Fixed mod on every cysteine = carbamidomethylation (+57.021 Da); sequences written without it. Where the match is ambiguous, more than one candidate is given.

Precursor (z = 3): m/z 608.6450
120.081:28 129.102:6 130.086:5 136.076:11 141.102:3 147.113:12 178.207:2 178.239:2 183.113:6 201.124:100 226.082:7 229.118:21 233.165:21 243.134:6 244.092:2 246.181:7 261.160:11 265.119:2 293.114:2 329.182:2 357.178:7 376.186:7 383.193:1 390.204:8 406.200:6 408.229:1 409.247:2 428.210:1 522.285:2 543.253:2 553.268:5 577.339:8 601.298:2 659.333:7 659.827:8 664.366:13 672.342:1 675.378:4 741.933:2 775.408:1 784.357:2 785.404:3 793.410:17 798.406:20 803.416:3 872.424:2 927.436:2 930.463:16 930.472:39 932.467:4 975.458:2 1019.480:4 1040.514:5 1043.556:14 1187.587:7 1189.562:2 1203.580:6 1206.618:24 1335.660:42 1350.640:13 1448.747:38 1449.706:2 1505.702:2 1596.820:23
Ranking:
1. DLFIEYLHESPAYVK [99%]
Mods: none; Calculated monoisotopic mass: 1822.9142 Da; Mass error: -0.5 ppm; Backbone bonds with an ion: 12 of 14; Taxon: Trichoplusia ni
Interpreted peaks:
* 120.081 = Imm-F
* 129.102 = y1-H2O
* 130.086 = y1-NH3
* 136.076 = Imm-Y
* 147.113 = y1
* 201.124 = a2
* 229.118 = b2
* 233.165 = LF-CO internal
* 243.134 = IE internal
* 246.181 = y2
* 261.160 = LF internal
* 265.119 = EY-CO internal
* 293.114 = EY internal
* 376.186 = b3
* 390.204 = FIE internal
* 406.200 = IEY internal
* 409.247 = y3
* 522.285 = y9 2+
* 543.253 = EYLH internal
* 553.268 = FIEY internal
* 577.339 = y5
* 659.333 = y11-H2O 2+
* 659.827 = y11-NH3 2+
* 664.366 = y6
* 775.408 = y7-H2O
* 793.410 = y7
* 798.406 = y13 2+
* 930.472 = y8
* 1043.556 = y9
* 1206.618 = y10
* 1335.660 = y11
* 1448.747 = y12

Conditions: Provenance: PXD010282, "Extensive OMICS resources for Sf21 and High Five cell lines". The study covers Spodoptera frugiperda and Trichoplusia ni. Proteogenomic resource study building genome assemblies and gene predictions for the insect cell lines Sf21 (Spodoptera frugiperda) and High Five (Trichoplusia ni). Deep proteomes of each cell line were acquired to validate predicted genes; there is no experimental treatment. Sample conditions: strain: High Five; material: cells; extract: tryptic peptides, high pH reversed-phase prefractionated; method: MaxQuant Andromeda peak list, HCD FTMS. Protease: trypsin. Processing: isotope clusters collapsed and converted to charge 1; other peaks left as measured.